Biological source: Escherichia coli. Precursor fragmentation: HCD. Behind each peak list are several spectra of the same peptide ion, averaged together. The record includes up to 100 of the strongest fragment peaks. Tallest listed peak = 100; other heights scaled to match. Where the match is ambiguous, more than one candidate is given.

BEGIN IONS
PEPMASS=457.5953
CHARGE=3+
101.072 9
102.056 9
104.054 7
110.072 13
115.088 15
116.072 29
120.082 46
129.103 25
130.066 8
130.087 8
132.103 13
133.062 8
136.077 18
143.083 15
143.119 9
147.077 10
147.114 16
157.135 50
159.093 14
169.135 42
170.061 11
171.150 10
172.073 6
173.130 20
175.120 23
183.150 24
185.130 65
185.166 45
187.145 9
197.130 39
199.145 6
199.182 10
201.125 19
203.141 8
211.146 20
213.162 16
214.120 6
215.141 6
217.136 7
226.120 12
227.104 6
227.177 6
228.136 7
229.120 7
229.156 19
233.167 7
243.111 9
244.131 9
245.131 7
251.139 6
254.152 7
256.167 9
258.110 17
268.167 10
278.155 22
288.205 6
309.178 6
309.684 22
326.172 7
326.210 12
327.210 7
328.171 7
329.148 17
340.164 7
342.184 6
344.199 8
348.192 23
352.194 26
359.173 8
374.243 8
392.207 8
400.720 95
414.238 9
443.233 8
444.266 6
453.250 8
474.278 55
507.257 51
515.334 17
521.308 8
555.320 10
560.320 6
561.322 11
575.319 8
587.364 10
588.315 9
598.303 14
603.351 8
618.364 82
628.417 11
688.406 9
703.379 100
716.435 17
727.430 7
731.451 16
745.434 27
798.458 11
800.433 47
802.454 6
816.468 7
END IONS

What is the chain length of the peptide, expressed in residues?
Length: 14 residues.

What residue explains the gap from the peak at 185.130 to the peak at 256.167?
That is a gap of 71.037, so it matches alanine (A) (residue mass 71.037).

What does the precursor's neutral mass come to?
That works out to 1369.764 Da: (m/z − 1.00728) × 3.

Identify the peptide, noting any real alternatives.
IAAADIAGTLPVMK, probability 99%

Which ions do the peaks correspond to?
immonium M (104.05); y1-18 (129.10); y1-17 (130.09); y1 (147.11); a2 (157.14); b2 (185.13); b3 (256.17); y2 (278.16); y4 (474.28); b6 (555.32); y5 (587.36); y6 (688.41); y7 (745.43); y8-18 (798.46); y8 (816.47)

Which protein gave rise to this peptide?
Bifunctional glutamine synthetase adenylyltransferase/adenylyl-removing enzyme (glnE, P30870), residues 628 to 641.

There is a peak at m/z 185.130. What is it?
m/z 185.130 is labelled b2, which refers to the first 2 residues (IA), charge 1+.

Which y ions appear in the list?
y1, y2, y4, y5, y6, y7 and y8.

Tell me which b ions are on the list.
b2, b3 and b6.